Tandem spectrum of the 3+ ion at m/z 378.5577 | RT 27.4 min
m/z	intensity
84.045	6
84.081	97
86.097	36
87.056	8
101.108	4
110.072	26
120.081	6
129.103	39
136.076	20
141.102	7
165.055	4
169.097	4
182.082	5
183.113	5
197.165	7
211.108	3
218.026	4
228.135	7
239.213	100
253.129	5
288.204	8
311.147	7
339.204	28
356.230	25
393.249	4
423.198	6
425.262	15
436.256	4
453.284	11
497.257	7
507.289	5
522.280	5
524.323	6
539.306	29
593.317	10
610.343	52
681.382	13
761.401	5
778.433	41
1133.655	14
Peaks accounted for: {"288.204": "y2 +RL", "425.262": "y3 +H", "539.306": "y4 +N", "610.343": "y5 +A", "681.382": "y6 +A", "778.433": "y7 +P", "356.230": "b3 +KLN", "453.284": "b4 +P", "524.323": "b5 +A", "522.280": "y4-17", "593.317": "y5-17", "761.401": "y7-17", "339.204": "b3-17", "436.256": "b4-17", "507.289": "b5-17", "101.108": "a1", "1133.655": "parent", "141.102": "internal PA-28", "169.097": "internal PA", "228.135": "internal LN", "84.081": "imm K-17", "86.097": "imm L/I", "87.056": "imm N", "110.072": "imm H"}
Candidate sequences:
1) KLNPAANHRL [99%]
Elemental formula: C49H84N18O13
Calculated mass: 1132.6465 Da
Mass error: +4.2 ppm
Backbone bonds with an ion: 6 of 9
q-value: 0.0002
Precursor neutral mass: 1132.651 Da

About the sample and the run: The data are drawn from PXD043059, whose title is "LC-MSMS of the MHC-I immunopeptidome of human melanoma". The sample is from Homo sapiens. Recorded for this sample: extract: MHC class I immunoprecipitated peptides. These peptides were analyzed without prior protease digestion. Source instrument: orbitrap.